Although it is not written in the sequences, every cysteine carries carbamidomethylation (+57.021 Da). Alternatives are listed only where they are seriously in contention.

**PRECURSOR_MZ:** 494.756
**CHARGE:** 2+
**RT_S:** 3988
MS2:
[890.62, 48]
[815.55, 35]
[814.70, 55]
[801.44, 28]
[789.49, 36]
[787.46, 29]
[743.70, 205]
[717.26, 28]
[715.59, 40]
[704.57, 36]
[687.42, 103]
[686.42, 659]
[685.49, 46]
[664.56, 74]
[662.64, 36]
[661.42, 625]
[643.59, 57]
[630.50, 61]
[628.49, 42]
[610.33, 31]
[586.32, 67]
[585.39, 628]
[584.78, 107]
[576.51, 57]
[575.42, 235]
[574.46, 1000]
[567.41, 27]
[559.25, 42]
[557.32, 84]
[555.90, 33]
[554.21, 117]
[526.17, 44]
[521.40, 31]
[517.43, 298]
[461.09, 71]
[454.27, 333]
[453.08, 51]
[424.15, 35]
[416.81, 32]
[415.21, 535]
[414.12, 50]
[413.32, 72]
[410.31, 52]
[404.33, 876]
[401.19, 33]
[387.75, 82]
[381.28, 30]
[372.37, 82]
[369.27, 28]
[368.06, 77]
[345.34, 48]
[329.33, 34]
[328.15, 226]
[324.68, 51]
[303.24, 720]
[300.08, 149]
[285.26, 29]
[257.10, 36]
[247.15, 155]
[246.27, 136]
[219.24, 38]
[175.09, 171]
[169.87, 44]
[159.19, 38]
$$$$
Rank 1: [Formyl]-ADLSGITGAR
Posterior probability: 0.90
Modifications: formylation on the N-terminus
Formula: C40H69N13O16
Share of listed intensity explained: 73%
Backbone bonds with an ion: 8 of 9
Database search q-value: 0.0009
Taxon: Homo sapiens
Observed mass: 987.497 Da
Stretches of unproven order: A1-D2
Peak annotations: y1 175.09, y2 246.27, y3-H2O 285.26, y3 303.24, b3 328.15, y8++ 387.75, y4 404.33, b4 415.21, b5-H2O 454.27, y5 517.43, y6-NH3 or a6 557.32, b6-H2O 567.41, y6 574.46, y6 iso1 575.42, b6 585.39, b6 iso1 586.32, y7 661.42, b7 686.42, b7 iso1 687.42

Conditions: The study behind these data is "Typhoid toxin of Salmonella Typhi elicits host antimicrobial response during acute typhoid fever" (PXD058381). The sample derives from Homo sapiens. The sample: material: blood plasma, immunodepleted of 14 abundant proteins. Proteins were cut into peptides with trypsin. The spectra come from LTQ Orbitrap Elite, and fragmentation was by CID. Expect fragment mass errors of up to 0.5 m/z.